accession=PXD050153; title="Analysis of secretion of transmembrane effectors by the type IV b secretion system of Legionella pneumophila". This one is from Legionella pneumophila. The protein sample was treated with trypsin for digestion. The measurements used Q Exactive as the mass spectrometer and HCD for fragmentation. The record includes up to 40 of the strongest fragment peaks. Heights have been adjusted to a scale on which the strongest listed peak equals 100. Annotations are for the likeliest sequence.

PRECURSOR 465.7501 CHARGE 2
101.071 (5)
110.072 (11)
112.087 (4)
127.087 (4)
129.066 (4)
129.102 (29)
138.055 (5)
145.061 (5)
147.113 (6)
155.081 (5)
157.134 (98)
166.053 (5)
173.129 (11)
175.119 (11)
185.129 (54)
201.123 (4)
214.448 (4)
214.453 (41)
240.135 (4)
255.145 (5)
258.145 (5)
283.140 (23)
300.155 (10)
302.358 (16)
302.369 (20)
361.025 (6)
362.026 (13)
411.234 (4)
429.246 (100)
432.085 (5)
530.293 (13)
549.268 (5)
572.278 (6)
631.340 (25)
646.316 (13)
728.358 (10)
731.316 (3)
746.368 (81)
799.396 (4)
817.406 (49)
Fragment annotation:
- 147.113: y1
- 429.246: y4
- 530.293: y5
- 631.340: y6
- 746.368: y7
- 817.406: y8
- 185.129: b2
- 300.155: b3
- 129.102: y1-H2O
- 258.145: y2-NH3
- 411.234: y4-H2O
- 728.358: y7-H2O
- 799.396: y8-H2O
- 157.134: a2
- 127.087: PG-CO internal
- 155.081: PG internal
- 283.140: PGQ internal
- 101.071: Imm-Q
Call: LADTTPGQK
Estimated confidence: 99%
PTMs: none; Molecular formula: C39H67N11O15; Monoisotopic mass: 929.4818 Da; Precursor error: +4.1 ppm; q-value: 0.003; Neutral mass: 929.486 Da; Cleavage: one end was not made by the enzyme